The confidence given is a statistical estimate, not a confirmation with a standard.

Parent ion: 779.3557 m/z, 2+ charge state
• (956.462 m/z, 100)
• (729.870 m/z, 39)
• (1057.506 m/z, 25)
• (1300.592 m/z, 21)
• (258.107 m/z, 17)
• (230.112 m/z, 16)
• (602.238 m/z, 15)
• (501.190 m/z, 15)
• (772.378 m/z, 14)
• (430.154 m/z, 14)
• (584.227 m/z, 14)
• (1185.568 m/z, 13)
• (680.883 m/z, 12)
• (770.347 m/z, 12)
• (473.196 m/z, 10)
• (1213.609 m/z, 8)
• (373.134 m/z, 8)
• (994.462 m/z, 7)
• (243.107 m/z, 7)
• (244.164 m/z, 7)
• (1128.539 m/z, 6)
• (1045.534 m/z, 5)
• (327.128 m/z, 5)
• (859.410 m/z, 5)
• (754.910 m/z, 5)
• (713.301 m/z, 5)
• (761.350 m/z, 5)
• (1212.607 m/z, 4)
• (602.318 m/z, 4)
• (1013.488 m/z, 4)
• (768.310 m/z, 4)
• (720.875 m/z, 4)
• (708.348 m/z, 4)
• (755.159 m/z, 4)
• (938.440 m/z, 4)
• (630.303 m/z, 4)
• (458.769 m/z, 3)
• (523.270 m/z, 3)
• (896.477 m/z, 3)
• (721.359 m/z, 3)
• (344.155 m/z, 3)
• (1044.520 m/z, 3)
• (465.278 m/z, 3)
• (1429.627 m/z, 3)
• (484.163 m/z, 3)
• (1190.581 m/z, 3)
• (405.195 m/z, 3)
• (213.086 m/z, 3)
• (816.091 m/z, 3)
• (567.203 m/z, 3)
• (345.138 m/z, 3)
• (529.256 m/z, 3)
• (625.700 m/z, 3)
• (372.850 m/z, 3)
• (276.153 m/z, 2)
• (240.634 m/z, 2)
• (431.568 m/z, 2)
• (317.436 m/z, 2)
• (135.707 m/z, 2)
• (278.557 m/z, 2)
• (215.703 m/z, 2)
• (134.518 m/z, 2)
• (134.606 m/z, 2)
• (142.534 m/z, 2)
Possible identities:
- [Carbamidomethyl]-AEDGATPSPSNETPK - 80%
Observed mass: 1556.697 Da
Ion assignments: 956.462: y9; 1057.506: y10; 1300.592: y13; 258.107: b2; 230.112: a2; 602.238: b6; 501.190: b5; 772.378: y7; 430.154: b4; 584.227: b6-H2O; 1185.568: y12; 770.347: prec-H2O++; 473.196: a5; 373.134: b3; 244.164: y2; 1128.539: y11; 859.410: y8; 768.310: b8-H2O; 1429.627: y14; 345.138: a3; 529.256: y10++

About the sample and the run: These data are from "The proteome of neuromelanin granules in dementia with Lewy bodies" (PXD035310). Species of origin: Homo sapiens. Exploratory study of the proteome of neuromelanin granules and the surrounding substantia nigra tissue, isolated by laser microdissection from post-mortem brains of dementia with Lewy bodies cases and healthy controls. Global label-free data-dependent proteomics was validated by targeted parallel reaction monitoring. Proteolysis: trypsin. MS2 spectra: HCD, acquired on Orbitrap Fusion Lumos.